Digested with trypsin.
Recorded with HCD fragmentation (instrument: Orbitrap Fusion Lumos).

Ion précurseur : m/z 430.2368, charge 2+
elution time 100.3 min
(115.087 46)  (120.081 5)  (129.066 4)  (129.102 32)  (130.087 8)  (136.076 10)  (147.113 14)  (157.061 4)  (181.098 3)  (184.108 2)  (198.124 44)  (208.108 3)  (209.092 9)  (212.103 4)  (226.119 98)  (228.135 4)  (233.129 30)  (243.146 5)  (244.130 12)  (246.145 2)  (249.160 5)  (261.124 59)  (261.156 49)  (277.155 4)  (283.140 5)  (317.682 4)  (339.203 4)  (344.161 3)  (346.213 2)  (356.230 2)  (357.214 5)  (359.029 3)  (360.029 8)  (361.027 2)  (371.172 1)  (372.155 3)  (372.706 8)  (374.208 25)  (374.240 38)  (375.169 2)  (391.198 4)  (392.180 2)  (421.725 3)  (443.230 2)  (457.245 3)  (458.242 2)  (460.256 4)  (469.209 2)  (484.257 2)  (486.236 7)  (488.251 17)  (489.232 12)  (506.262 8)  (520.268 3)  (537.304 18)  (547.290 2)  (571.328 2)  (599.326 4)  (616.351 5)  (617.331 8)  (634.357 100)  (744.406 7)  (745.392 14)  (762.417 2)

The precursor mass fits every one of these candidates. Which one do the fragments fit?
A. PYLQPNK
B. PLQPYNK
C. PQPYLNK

Candidate C: PQPYLNK.

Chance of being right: 0.99
Annotated peaks:
147.113 → y_1
261.156 → y_2
374.240 → y_3
537.304 → y_4
634.357 → y_5
317.682 → y_5(2+)
762.417 → y_6
226.119 → b_2
486.236 → b_4
599.326 → b_5
129.102 → y_1-H2O
130.087 → y_1-NH3
243.146 → y_2-H2O
244.130 → y_2-NH3
356.230 → y_3-H2O
357.214 → y_3-NH3
617.331 → y_5-NH3
745.392 → y_6-NH3
208.108 → b_2-H2O
209.092 → b_2-NH3
469.209 → b_4-NH3
198.124 → a_2
458.242 → a_4
571.328 → a_5
421.725 → prec-NH3(2+)
228.135 → int LN
233.129 → int PY-CO
249.160 → int YL-CO
261.124 → int PY
277.155 → int YL
374.208 → int PYL
391.198 → int YLN
488.251 → int PYLN
136.076 → imm Y